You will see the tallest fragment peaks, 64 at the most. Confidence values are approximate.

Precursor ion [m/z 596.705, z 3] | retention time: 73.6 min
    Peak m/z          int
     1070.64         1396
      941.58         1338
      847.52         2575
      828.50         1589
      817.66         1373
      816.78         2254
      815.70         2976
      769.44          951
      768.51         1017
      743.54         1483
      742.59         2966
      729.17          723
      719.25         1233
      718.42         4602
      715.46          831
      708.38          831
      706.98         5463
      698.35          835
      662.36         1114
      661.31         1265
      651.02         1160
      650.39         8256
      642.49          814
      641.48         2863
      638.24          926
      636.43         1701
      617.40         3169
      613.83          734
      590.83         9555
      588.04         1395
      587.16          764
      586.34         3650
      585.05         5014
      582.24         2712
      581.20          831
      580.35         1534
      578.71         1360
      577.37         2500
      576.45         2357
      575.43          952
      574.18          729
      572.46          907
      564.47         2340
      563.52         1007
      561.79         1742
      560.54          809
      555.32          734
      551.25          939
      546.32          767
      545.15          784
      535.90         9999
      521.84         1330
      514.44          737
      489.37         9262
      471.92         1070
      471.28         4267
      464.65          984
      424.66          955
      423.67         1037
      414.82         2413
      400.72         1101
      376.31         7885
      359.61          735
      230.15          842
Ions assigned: 359.61 y4++; 376.31 y1; 414.82 b5++; 471.28 b6++; 489.37 y2; 535.90 b7++; 577.37 b8-H2O++; 586.34 b8++; 590.83 prec-H2O+++; 617.40 y3; 641.48 b9-H2O++; 650.39 b9++; 706.98 b10++; 715.46 b4; 718.42 y4; 719.25 y4 isotope; 828.50 b5; 847.52 y5; 941.58 b6; 1070.64 b7
ID: [TMT6plex]-RETVLIETQLK[TMT6plex], probability 0.99
Molecular formula: C74[13C]8H144N18[15N]2O23; Monoisotopic mass: 1787.0922 Da; Intensity explained: 59%; Bond coverage: 7 of 10; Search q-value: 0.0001; Precursor neutral mass: 1787.093 Da

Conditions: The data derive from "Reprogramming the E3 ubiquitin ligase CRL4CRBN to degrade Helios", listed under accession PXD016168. Source organism: Homo sapiens. Digested with trypsin. For these measurements the instrument was Orbitrap Fusion Lumos and fragmentation was done by CID. Expect fragment mass errors of up to 0.5 m/z.